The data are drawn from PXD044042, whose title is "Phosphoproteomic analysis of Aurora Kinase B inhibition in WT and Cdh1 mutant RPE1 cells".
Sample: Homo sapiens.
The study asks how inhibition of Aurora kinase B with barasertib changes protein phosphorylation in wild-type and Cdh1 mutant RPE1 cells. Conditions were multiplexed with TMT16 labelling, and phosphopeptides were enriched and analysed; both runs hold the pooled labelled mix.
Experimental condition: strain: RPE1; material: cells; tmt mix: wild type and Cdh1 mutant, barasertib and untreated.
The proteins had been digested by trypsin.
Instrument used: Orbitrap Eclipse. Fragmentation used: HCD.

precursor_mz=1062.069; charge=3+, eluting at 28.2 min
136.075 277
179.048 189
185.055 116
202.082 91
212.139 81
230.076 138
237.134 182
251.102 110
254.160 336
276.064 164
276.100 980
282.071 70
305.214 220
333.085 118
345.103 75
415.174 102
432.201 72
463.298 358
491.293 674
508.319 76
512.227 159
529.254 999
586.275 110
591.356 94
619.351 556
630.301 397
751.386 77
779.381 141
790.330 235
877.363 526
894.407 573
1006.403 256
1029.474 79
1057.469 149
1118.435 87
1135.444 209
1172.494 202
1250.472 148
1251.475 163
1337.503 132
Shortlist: {"(+304.21)-WQC(+57.02)DYDNDC(+57.02)GDNSDEESC(+57.02)TPRPC(+57.02)": 0.99}
Molecular formula: C119[13C]7H183N35[15N]2O52S4; Calculated monoisotopic mass: 3183.1871 Da; Bond coverage: 17 of 22; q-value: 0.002; Protein match: Prolow-density lipoprotein receptor-related protein 1 (LRP1, Q07954); Precursor neutral mass: 3183.185 Da
Peak labels:
136.075 277 Imm-Y
179.048 189 y1
185.055 116 unknown
202.082 91 int. NS
212.139 81 unknown
230.076 138 int. DN
237.134 182 unknown
251.102 110 unknown
254.160 336 int. PR
276.064 164 int. C(+57.02)D
276.100 980 y2
282.071 70 unknown
305.214 220 intact tag
333.085 118 int. DC(+57.02)G
345.103 75 int. DND
415.174 102 y3-17
432.201 72 y3
463.298 358 a1
491.293 674 b1
508.319 76 unknown
512.227 159 y4-17
529.254 999 y4
586.275 110 unknown
591.356 94 a2
619.351 556 b2
630.301 397 y5
751.386 77 a3
779.381 141 b3
790.330 235 y6
877.363 526 y7
894.407 573 b4
1006.403 256 y8
1029.474 79 a5
1057.469 149 b5
1118.435 87 unknown
1135.444 209 y9
1172.494 202 b6
1250.472 148 y10
1251.475 163 y10 13C
1337.503 132 y11